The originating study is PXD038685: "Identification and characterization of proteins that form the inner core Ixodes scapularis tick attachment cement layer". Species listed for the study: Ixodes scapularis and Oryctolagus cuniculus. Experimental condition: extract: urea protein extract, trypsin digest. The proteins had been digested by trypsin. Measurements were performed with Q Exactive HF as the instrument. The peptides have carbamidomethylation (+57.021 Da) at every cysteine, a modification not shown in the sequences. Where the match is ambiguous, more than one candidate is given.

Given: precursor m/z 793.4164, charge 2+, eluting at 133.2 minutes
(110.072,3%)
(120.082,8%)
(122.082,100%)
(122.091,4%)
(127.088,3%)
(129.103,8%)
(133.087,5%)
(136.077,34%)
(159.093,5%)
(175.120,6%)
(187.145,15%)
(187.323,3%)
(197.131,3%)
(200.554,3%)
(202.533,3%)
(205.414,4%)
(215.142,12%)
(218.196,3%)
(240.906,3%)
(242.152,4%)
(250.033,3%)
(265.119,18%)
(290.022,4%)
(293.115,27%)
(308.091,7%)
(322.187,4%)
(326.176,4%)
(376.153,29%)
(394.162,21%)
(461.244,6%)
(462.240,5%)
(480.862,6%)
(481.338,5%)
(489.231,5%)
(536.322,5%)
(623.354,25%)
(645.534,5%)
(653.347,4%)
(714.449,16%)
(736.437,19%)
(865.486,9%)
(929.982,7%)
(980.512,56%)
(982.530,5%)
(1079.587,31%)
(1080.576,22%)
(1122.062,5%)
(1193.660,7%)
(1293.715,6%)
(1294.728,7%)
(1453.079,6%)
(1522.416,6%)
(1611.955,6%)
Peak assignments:
120.082  F immonium
136.077  Y immonium
175.120  y1
187.145  TL-CO internal
197.131  TL-H2O internal
215.142  TL internal
265.119  a2
293.115  b2
322.187  y2
376.153  b3-H2O
394.162  b3
489.231  b4-H2O
536.322  y4
623.354  y5
736.437  y6
865.486  y7
980.512  y8
1079.587  y9
1293.715  y11
1294.728  y11 isotope
Assignment: YETLVDELSTIFR
Assignment confidence: 99%
Modifications: none | Elemental formula: C72H112N16O24 | Mass error: +9.3 ppm | Bonds covered: 10 of 12 | Order not shown by the fragments: Y1-E2, T10-I11